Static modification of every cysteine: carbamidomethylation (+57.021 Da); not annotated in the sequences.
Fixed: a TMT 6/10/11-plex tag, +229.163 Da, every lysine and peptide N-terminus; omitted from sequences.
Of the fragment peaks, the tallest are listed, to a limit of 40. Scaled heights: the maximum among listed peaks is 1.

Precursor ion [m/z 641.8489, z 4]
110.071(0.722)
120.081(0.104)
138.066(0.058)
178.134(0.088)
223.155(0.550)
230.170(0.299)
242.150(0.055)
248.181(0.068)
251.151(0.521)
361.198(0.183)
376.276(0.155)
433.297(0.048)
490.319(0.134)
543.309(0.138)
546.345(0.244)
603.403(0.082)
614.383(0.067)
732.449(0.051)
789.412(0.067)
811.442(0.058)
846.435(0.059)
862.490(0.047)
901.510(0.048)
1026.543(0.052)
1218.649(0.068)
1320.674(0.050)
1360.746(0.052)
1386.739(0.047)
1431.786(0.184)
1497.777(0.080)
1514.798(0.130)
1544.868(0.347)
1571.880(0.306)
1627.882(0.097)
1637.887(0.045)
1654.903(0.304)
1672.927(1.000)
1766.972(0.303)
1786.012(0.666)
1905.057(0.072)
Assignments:
376.276	y1 +K
433.297	y2 +G
546.345	y3 +P[Oxidation]
1571.880	y12
543.309	b4
789.412	b6 +VM[Oxidation]
846.435	b7 +G
120.081	Imm-F
230.170	cleaved tag
Sequence: GQAGVM[Oxidation]GFP[Oxidation]GP[Oxidation]KGAAGEP[Oxidation]GK
Conf.: unlikely, 35%
Other possibilities: none found

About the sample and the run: The analysed material came from Homo sapiens. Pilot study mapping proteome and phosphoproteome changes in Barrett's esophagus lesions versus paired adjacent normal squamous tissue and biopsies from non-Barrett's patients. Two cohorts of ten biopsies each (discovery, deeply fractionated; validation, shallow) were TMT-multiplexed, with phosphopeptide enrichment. Enzyme used for proteolysis: trypsin. Measurements were performed with Q Exactive HF-X as the instrument. Fragment m/z values are singly charged equivalents where a charge could be assigned, and as recorded otherwise.